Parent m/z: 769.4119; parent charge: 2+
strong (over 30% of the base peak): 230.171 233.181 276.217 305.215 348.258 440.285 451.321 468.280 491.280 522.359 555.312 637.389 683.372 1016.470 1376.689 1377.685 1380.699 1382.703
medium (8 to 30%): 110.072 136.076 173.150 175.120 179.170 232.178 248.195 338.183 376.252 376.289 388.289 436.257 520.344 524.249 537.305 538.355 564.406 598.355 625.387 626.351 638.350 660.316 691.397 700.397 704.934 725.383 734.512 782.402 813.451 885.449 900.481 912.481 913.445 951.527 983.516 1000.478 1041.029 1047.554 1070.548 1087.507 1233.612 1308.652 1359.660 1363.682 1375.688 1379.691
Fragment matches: {"intact tag": 305.215, "a1+": 348.258, "b1+": 376.252, "y1+": 451.321, "b2+": 491.280, "y2-H2O+": 520.344, "y2+": 538.355, "y3+": 625.387, "b3+": 638.350, "b4+": 725.383, "b5+": 782.402, "y5+": 813.451, "a6+": 885.449, "y6+": 900.481, "b6+": 913.445, "b7+": 1000.478, "y7+": 1047.554, "b8+": 1087.507}
Peptide: [TMTpro]-ADFSGMSSK[TMTpro]
Confidence in the match: 0.90
PTMs: a TMTpro tag on the N-terminus and a TMTpro tag on K9
Calculated monoisotopic mass: 1536.8103 Da
Mass error: -0.7 ppm
Bond coverage: 8 of 8
Residues whose order the peaks leave open: none

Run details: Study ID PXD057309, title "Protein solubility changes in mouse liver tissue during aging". Sample species: Mus musculus. Conditions of this sample: run type: fraction series; material: liver; fraction: 48. The protein sample was treated with trypsin for digestion. Tandem mass spectra were obtained on Orbitrap Exploris 480 by means of HCD fragmentation.